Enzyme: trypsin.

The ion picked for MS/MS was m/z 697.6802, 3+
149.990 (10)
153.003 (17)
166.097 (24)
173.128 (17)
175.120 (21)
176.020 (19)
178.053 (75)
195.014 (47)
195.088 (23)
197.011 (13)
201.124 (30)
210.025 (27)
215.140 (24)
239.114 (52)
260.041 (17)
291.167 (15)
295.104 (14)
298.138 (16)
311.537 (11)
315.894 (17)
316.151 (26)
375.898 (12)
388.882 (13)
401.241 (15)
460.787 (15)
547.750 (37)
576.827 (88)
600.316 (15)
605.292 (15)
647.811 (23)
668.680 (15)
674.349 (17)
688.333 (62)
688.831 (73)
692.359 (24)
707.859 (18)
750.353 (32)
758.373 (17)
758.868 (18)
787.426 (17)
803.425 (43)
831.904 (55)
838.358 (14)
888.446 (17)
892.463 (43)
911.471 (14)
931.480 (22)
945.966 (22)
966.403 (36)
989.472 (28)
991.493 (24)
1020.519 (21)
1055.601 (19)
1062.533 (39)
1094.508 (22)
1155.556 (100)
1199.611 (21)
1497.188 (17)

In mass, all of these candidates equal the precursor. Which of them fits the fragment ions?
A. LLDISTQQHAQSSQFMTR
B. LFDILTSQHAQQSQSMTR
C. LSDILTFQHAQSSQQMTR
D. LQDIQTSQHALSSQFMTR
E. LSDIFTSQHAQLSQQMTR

E fits best. Matching the b and y ions to the spectrum gives 2 for A, 2 for B, 8 for C, 2 for D and 13 for E.

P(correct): 0.99
Peak assignments:
173.128  a(2)
175.120  y(1)
201.124  b(2)
298.138  b(3)-18
316.151  b(3)
707.859  y(12)(2+)
750.353  y(6)
758.373  y(13)(2+)
758.868  y(13)(2+)+i
831.904  y(14)(2+)
888.446  y(15)(2+)
945.966  y(16)(2+)
989.472  y(17)(2+)
991.493  y(8)
1062.533  y(9)
1199.611  y(10)